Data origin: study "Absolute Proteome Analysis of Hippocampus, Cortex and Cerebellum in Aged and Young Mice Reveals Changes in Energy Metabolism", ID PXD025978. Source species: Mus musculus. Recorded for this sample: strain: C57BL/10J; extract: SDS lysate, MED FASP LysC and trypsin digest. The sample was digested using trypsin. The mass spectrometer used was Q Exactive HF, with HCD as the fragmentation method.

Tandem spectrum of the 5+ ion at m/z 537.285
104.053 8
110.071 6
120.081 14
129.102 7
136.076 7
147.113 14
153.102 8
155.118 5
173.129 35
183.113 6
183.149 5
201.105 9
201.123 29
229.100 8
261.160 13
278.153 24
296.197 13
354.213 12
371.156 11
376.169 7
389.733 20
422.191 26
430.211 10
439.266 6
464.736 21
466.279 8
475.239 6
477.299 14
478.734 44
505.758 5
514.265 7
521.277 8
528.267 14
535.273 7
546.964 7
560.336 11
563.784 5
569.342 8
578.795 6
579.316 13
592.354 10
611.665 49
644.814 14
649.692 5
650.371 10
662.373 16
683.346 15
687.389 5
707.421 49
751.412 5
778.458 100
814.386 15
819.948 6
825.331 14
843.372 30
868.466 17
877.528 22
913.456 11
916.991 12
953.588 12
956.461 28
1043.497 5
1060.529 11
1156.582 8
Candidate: GGAKRVIISAPSADAPMFVMGVNHEK (fairly high, 90%)
Explained intensity: 19% | Precursor neutral mass: 2681.389 Da
Assigned peaks:
| m/z | ion |
|---|---|
| 662.373 | b14++ |
| 814.386 | y7 |
| 683.346 | y6 |
| 477.299 | b10++ |
| 644.814 | y11++ |
| 147.113 | y1 |
| 120.081 | immonium F |
| 953.588 | b10 |
| 913.456 | y8 |
| 560.336 | b12-H2O++ |
| 1060.529 | y9 |
| 430.211 | y11+++ |
| 104.053 | immonium M |
| 129.102 | y1-H2O |
| 110.071 | immonium H |
| 1043.497 | y9-NH3 |
Apparently also in the isolation window: LSLPPHEGPGGNLVAGALYRK, 4+, precursor 537.30. Ions: b2 201.123, y3 466.279, y6 707.421, y7 778.458, y8 877.528, b12 1156.582